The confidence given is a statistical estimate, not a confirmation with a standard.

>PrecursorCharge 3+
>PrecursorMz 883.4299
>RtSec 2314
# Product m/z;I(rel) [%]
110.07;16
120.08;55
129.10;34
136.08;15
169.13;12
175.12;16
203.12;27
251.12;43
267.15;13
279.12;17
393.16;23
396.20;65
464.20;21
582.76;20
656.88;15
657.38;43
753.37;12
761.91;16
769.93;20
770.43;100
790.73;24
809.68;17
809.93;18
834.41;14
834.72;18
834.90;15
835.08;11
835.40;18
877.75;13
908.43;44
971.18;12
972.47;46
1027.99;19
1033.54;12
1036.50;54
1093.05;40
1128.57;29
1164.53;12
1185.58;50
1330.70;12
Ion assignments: 175.12 = y1; 396.20 = y6(2+); 1164.53 = y9; 582.76 = y9(2+); 753.37 = y12(2+); 834.90 = y13(2+); 908.43 = y14(2+); 972.47 = y15(2+); 1036.50 = y16(2+); 1093.05 = y17(2+); 1128.57 = y18(2+); 1185.58 = y19(2+); 790.73 = y19(3+); 279.12 = b2; 393.16 = b3; 464.20 = b4; 1027.99 = y16-NH3(2+); 251.12 = a2; 877.75 = precursor-NH3(3+); 120.08 = immonium F; 136.08 = immonium Y; 835.40 = y13(2+) iso1
Top candidate: FMNALQKFYLLDEEDYPCRPR
Match confidence: 99%
Also possible: none close
Molecular formula: C120H178N30O34S2
Explained intensity: 61%
Bond coverage: 11 of 20
From protein: 3'-5' exonuclease (Amuc_0573, B2UPD3)
Position in protein: 267-287
Taxon: Akkermansia muciniphila
Observed mass: 2647.268 Da
Stretches of unproven order: F1-M2, L10-D12, E13-D15, Y16-P20

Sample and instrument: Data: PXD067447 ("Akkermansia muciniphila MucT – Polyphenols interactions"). The sample originates from Akkermansia muciniphila ATCC BAA-835. Recorded for this sample: strain: MucT (ATCC BAA-835); material: cells; medium: basal medium; treatment: vehicle control; time: 21 h. The proteins had been digested by trypsin. Fragmentation: HCD; instrument: Orbitrap Exploris 480.